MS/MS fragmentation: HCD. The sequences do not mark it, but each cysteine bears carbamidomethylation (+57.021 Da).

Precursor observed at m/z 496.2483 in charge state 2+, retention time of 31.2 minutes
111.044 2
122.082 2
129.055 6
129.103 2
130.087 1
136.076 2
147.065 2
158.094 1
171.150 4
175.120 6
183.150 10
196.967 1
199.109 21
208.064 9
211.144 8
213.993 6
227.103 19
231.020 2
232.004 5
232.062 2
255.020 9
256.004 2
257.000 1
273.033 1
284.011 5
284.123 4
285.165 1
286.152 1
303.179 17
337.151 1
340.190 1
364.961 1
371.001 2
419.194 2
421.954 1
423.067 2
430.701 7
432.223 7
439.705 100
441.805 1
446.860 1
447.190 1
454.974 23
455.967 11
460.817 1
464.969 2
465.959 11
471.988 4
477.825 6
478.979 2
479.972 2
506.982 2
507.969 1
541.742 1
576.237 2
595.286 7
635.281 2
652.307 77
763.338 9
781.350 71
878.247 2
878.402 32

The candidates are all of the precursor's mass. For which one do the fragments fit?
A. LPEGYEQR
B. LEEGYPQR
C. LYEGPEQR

Selected: A, LPEGYEQR. Matches (b and y ions) = 10 for A, 4 for B and 5 for C.

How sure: 99%
Matched peaks:
| m/z | ion |
|---|---|
| 136.076 | immonium Y |
| 158.094 | y1-NH3 |
| 175.120 | y1 |
| 183.150 | a2 |
| 199.109 | PE-CO internal |
| 211.144 | b2 |
| 227.103 | PE internal |
| 284.123 | PEG internal |
| 286.152 | y2-NH3 |
| 303.179 | y2 |
| 340.190 | b3 |
| 430.701 | y7-H2O^2+ |
| 432.223 | y3 |
| 439.705 | y7^2+ |
| 447.190 | PEGY internal |
| 595.286 | y4 |
| 635.281 | y5-NH3 |
| 652.307 | y5 |
| 763.338 | y6-H2O |
| 781.350 | y6 |
| 878.402 | y7 |